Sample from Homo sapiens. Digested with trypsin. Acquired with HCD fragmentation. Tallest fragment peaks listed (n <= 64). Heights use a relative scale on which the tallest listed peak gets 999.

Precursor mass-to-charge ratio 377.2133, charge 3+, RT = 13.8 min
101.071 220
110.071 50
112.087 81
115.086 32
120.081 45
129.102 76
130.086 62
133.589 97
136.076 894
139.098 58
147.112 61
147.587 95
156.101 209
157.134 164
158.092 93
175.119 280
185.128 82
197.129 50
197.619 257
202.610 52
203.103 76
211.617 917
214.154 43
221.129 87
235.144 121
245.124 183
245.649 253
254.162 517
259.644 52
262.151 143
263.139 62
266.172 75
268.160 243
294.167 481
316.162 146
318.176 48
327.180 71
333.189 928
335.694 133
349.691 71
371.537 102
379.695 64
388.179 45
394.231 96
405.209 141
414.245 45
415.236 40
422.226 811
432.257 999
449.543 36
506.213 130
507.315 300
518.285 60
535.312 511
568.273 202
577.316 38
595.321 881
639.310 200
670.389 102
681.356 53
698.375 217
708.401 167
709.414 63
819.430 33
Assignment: RHQLYVASR, probability 0.99
Mods: none
Elemental formula: C49H80N18O13
Theoretical neutral mass: 1128.6152 Da
Cleavages seen: 7 of 8
From protein: Semaphorin-3B (SEMA3B, Q13214)
Residues: 497-505
Taxon: Homo sapiens
Observed mass: 1128.618 Da
Residues whose order the peaks leave open: R1-H2
Annotation:
y1	175.119
y2	262.151
y3	333.189
y4	432.257
y5	595.321
y6	708.401
b2	294.167
b2^2+	147.587
b3	422.226
b3^2+	211.617
b4	535.312
b4^2+	268.160
b5	698.375
b5^2+	349.691
y1-NH3	158.092
y2-NH3	245.124
y3-NH3	316.162
y4-H2O	414.245
y5-H2O	577.316
y7-NH3	819.430
b3-H2O^2+	202.610
b3-NH3^2+	203.103
b4-NH3	518.285
b4-NH3^2+	259.644
a2	266.172
a3	394.231
a4	507.315
p-NH3^3+	371.537
internal YV-CO	235.144
internal YV	263.139
imm. Q	101.071
imm. H	110.071
imm. R-NH3	112.087
imm. Y	136.076